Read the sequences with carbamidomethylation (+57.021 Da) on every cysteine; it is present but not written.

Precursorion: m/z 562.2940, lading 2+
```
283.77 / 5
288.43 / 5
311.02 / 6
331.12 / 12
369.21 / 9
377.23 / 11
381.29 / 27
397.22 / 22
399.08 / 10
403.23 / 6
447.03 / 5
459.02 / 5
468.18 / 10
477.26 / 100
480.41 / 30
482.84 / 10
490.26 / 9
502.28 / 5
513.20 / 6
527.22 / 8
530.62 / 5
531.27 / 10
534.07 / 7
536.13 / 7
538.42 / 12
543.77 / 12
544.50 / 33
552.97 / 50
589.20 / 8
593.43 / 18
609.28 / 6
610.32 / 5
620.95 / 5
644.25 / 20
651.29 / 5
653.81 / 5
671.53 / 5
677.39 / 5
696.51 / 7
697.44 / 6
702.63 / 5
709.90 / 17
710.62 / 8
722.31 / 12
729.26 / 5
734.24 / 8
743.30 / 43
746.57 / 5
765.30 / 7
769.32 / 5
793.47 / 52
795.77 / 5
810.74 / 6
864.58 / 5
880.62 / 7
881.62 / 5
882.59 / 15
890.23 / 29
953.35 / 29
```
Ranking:
1. GLCAEIVFSK: 0.99
Elemental formula: C50H82N12O15S
Monoisotopic mass: 1122.5743 Da
Precursor error: -0.8 ppm
Share of listed intensity explained: 58%
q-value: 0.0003
From protein: Ubiquitin carboxyl-terminal hydrolase 26 (UBP26, A3AF13)
Position in protein: 856-865
Protein's organism: Oryza sativa
Neutral mass: 1122.573 Da
Fragment ions:
m/z 331.12: b3
m/z 381.29: y3
m/z 397.22: y7^2
m/z 477.26: y8^2
m/z 480.41: y4
m/z 513.20: b5-18
m/z 531.27: b5
m/z 552.97: p-18^2
m/z 593.43: y5
m/z 644.25: b6
m/z 722.31: y6
m/z 743.30: b7
m/z 793.47: y7
m/z 890.23: b8
m/z 953.35: y8

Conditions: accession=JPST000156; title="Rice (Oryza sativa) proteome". Species of origin: Oryza sativa. The sample: material: undifferentiated cultured cells; extract: tryptic digest. The peptides result from digestion with trypsin. Acquisition instrument: LTQ Orbitrap. Low-resolution MS/MS; allow 0.5 m/z on fragment masses.